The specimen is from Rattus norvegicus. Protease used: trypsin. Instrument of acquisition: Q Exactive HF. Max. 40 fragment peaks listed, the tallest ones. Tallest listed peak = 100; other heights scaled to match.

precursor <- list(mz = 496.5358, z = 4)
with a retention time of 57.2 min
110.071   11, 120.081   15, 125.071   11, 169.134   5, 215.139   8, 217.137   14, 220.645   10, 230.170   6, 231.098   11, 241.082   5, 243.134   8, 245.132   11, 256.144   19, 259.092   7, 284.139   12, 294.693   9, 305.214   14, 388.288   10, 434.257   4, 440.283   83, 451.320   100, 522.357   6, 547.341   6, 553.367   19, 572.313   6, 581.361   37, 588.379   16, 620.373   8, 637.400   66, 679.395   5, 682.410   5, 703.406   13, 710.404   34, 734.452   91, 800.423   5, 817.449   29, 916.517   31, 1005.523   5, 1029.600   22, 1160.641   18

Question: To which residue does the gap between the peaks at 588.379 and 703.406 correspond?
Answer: Taking the difference yields 115.027, in agreement with aspartate (D), residue mass 115.027.

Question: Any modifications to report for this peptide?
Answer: Yes, this peptide carries a TMTpro tag on the N-terminus and a TMTpro tag on K11.

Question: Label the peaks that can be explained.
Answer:
immonium H	110.071
int. LE-CO	215.139
int. LM-CO	217.137
int. LE	243.134
int. LM	245.132
y(2)(2+)	294.693
whole tag	305.214
a(1)	440.283
y(1)	451.320
a(2)	553.367
y(7)-NH3(2+)	572.313
b(2)	581.361
y(2)	588.379
a(3)	682.410
y(3)	703.406
b(3)	710.404
y(4)-NH3	800.423
y(4)	817.449
y(5)	916.517
y(6)	1029.600
y(7)	1160.641

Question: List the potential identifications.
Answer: [TMTpro]-YLELMIVNDHK[TMTpro]
Assignment confidence: confident
Other candidates: nothing close

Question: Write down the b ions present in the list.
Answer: b2 and b3.

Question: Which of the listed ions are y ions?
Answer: y1, y2, y3, y4, y5, y6 and y7.

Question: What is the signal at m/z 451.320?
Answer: The signal at m/z 451.320 corresponds to y(1), namely the last residue (K), charge 1+.